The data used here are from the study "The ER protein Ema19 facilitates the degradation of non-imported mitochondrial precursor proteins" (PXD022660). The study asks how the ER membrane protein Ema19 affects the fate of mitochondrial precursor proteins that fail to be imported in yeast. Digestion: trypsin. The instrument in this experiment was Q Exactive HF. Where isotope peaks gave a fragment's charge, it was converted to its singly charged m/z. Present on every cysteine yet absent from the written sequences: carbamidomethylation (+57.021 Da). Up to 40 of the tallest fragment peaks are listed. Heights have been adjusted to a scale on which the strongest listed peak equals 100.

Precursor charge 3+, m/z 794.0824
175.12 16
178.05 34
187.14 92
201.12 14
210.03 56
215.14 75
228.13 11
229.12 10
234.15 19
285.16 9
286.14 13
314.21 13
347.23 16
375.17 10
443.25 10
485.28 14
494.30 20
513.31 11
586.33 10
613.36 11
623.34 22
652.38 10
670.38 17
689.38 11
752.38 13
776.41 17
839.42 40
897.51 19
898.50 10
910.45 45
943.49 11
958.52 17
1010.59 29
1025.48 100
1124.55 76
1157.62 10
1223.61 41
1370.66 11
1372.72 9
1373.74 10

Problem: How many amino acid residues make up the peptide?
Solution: It has 22 residues.

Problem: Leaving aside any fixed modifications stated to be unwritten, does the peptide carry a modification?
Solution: Yep: oxidation on M11.

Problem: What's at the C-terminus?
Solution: K, that is, lysine.

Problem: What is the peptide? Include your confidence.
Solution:
1) TLVEGLGINLM(ox)VVDASEEFLSK (confidence 99%)

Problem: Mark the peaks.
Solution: [(1025.48, "y9+"), (187.14, "a2+"), (1124.55, "y10+"), (215.14, "b2+"), (910.45, "y8+"), (1223.61, "y11+"), (839.42, "y7+"), (1010.59, "b10+"), (623.34, "y5+"), (494.30, "y4+"), (234.15, "y2+"), (897.51, "b9+"), (670.38, "b7+"), (347.23, "y3+"), (201.12, "internal-LS"), (752.38, "y6+"), (286.14, "internal-VEG"), (314.21, "b3+"), (613.36, "b6+"), (1370.66, "y12+"), (228.13, "internal-IN"), (229.12, "internal-VE"), (443.25, "b4+"), (652.38, "b7-H2O+"), (1157.62, "b11+"), (285.16, "internal-GIN")]